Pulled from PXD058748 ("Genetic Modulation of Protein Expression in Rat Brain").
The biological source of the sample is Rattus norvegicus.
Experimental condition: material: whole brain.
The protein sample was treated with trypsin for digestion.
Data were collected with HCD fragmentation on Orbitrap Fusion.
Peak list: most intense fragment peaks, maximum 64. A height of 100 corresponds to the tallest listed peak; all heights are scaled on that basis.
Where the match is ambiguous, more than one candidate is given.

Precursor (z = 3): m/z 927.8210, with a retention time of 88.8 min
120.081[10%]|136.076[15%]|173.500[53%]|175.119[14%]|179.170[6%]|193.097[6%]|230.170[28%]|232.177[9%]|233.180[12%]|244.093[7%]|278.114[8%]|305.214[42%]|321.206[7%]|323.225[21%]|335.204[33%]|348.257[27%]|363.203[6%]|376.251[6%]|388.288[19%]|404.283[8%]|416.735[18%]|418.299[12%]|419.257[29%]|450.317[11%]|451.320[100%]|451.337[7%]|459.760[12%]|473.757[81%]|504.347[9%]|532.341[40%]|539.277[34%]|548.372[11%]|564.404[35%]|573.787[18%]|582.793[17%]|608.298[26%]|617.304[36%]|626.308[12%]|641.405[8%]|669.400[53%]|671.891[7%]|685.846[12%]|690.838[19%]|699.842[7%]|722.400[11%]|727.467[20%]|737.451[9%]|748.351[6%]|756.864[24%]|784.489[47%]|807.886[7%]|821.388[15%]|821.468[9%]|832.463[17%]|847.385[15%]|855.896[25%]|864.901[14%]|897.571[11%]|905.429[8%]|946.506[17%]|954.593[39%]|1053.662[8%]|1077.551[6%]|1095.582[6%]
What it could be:
1. [TMTpro]-NIHYNMSSFNESVGLGYLK[TMTpro], 0.99
PTMs: a TMTpro tag on the N-terminus and a TMTpro tag on K19
Mass error: -1.5 ppm
Intensity explained: 70%
Cleavages seen: 18 of 18
Precursor neutral mass: 2780.441 Da
Order not shown by the fragments: none
Peak identities:
y1: 451.320
b5++: 473.757
b3: 669.400
y4: 784.489
tag ion: 305.214
b2: 532.341
y6: 954.593
b8-H2O++: 617.304
y2: 564.404
b6++: 539.277
b3++: 335.204
b1: 419.257
b12-H2O++: 855.896
b10++: 756.864
y3: 727.467
b9-H2O++: 690.838
b7-H2O++: 573.787
b4++: 416.735
b4: 832.463
b5: 946.506
b7++: 582.793
b11++: 821.388
Y immonium: 136.076
b12++: 864.901
b8++: 626.308
y5: 897.571
F immonium: 120.081
a2: 504.347
y7: 1053.662
b13-H2O++: 905.429
int. YN: 278.114
a3: 641.405
int. NE: 244.093
b9++: 699.842
b6: 1077.551
b10-NH3++: 748.351